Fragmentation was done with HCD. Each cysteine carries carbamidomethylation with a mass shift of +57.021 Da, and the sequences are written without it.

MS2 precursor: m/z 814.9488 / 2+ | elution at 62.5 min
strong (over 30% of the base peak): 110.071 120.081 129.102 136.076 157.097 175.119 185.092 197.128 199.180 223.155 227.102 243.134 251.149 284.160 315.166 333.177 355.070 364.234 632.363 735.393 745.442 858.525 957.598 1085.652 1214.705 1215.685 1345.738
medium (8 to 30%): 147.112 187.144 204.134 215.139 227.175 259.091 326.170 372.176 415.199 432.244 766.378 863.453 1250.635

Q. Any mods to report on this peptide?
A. No, nothing to report.

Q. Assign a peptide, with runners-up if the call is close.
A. SPVMEQVLLSLVEGK
Conf.: 0.99

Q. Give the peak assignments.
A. 147.112 y1; 204.134 y2; 333.177 y3; 432.244 y4; 632.363 y6; 745.442 y7; 858.525 y8; 957.598 y9; 1085.652 y10; 1214.705 y11; 1345.738 y12; 185.092 b2; 284.160 b3; 415.199 b4; 129.102 y1-H2O; 315.166 y3-H2O; 157.097 a2; 197.128 int PV; 199.180 int LL-CO; 227.175 int LL

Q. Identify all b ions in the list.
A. b2, b3 and b4.

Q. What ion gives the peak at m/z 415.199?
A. The ion b4 gives the peak at m/z 415.199; it corresponds to the first 4 residues (SPVM), charge 1+.

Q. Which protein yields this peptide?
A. NCK-interacting protein with SH3 domain (NCKIPSD, Q9NZQ3), residues 350 to 364.